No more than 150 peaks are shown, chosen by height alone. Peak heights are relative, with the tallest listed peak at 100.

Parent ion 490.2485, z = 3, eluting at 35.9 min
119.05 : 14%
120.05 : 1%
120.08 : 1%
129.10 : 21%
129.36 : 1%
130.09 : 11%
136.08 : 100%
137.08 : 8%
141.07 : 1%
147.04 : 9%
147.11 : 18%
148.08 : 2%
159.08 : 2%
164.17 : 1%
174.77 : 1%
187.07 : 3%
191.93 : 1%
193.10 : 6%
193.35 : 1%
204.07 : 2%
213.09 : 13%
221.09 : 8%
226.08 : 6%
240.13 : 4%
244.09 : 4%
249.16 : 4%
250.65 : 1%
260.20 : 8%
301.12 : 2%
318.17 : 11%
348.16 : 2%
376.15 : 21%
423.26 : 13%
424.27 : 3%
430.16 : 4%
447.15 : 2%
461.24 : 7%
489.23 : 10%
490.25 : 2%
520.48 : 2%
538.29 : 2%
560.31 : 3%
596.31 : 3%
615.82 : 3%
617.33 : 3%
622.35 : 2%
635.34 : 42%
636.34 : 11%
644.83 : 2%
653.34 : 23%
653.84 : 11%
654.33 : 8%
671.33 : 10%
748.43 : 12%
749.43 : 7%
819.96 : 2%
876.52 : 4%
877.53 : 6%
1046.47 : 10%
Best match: YGENEKLPDYIK (prob. 0.99)
Elemental formula: C67H101N15O22; Precursor error: -0.6 ppm; Explained intensity: 83%; Backbone bonds with an ion: 10 of 11; Stretches of unproven order: N4-E5
Interpreted peaks: 136.08 [immonium Y], 635.34 [y5+], 653.34 [y11++], 376.15 [int. PDY], 129.10 [y1-H2O+], 147.11 [y1+], 423.26 [y3+], 213.09 [int. PD], 748.43 [y6+], 130.09 [y1-NH3+], 636.34 [y5+ iso1], 318.17 [y5++], 653.84 [y11++ iso1], 489.23 [int. LPDY], 1046.47 [b9+], 137.08 [immonium Y iso1], 260.20 [y2+], 221.09 [b2+], 749.43 [y6+ iso1], 193.10 [a2+], 226.08 [int. EN-H2O], 876.52 [y7+], 244.09 [int. EN], 430.16 [int. GENE], 187.07 [int. GE], 615.82 [y10-H2O++], 560.31 [y9++], 617.33 [y5-H2O+], 424.27 [y3+ iso1], 538.29 [y4+], 644.83 [y11-NH3++], 447.15 [b4-NH3+], 301.12 [int. GEN], 490.25 [parent+++], 159.08 [int. GE-CO]

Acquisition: Sample from Homo sapiens. Protease used: trypsin. These are HCD spectra.